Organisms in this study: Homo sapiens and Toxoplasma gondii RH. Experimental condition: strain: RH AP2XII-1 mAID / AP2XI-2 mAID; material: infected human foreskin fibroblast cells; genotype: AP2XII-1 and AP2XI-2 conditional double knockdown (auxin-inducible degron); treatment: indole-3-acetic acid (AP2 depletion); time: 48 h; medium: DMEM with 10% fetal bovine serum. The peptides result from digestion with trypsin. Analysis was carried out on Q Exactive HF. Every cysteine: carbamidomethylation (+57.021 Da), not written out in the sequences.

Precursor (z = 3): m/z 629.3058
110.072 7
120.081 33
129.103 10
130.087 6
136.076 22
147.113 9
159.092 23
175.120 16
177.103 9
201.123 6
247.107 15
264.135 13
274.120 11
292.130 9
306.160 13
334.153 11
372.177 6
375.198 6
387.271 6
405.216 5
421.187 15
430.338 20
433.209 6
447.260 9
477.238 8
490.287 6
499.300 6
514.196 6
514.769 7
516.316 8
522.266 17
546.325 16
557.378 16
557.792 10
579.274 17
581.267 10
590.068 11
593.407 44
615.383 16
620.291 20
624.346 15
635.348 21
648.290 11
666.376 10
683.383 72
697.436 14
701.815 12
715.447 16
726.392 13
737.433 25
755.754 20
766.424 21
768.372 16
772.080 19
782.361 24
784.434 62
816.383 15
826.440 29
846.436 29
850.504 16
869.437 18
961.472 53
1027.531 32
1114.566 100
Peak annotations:
  147.113 y1 +K
  447.260 y4 +NSV
  546.325 y5 +V
  683.383 y6 +H
  784.434 y7 +T
  1027.531 y9 +GW
  1114.566 y10 +S
  557.792 y10^2+
  292.130 b2 +QY
  129.103 y1-18
  130.087 y1-17
  766.424 y7-18
  274.120 b2-18
  421.187 b3-18
  264.135 a2
  110.072 immonium H
  120.081 immonium F
  136.076 immonium Y
  159.092 immonium W
Shortlist:
* QYFWFSGWTHVNSVK (almost certain, 99%)
Mods: none; Formula: C92H120N22O22; Theoretical neutral mass: 1884.8948 Da; Mass error: +0.4 ppm; Bonds covered: 8 of 14; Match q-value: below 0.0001; Protein: S1/P1nuclease (BN1205_091210, B6KFB6); Order not fixed by the main ion series: Q1-Y2, F3-F5, G7-W8, N12-V14